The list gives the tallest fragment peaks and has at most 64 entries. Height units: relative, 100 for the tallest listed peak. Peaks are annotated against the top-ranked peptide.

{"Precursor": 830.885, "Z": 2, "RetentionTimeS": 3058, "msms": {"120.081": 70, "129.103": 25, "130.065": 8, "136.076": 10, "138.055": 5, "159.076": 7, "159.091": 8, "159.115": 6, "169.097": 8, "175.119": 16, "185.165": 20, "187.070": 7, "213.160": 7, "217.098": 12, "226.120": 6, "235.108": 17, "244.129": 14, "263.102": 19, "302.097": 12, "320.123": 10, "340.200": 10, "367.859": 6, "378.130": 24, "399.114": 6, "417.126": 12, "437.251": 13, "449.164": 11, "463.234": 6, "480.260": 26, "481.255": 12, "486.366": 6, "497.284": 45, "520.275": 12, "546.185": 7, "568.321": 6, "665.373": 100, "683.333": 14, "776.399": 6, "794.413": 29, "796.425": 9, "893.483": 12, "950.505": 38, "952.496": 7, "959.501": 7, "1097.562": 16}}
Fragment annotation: 120.08: imm. F, 159.08: int. DA-CO, 169.10: int. PA, 175.12: y1, 187.07: int. DA, 226.12: int. PGA, 235.11: a2, 263.10: b2, 302.10: int. DDA, 320.12: int. DFG, 378.13: b3, 417.13: int. DDAD, 449.16: b4, 480.26: y5-NH3, 497.28: y5, 546.19: b5-H2O, 568.32: y6, 665.37: y7, 776.40: y8-H2O, 794.41: y8, 893.48: y9, 950.51: y10, 1097.56: y11
Best hit: FDDADFGVEPAPPGAR - 0.99
Modified residues: none
Formula: C74H105N19O25
Calculated mass: 1659.7529 Da
Intensity explained: 69%
Bonds covered: 11 of 15
Precursor neutral mass: 1659.755 Da
Order not shown by the fragments: F1-D2, P12-A15

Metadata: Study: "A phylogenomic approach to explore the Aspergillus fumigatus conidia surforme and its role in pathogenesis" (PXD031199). The proteins were cleaved with trypsin. Acquisition instrument: Q Exactive HF.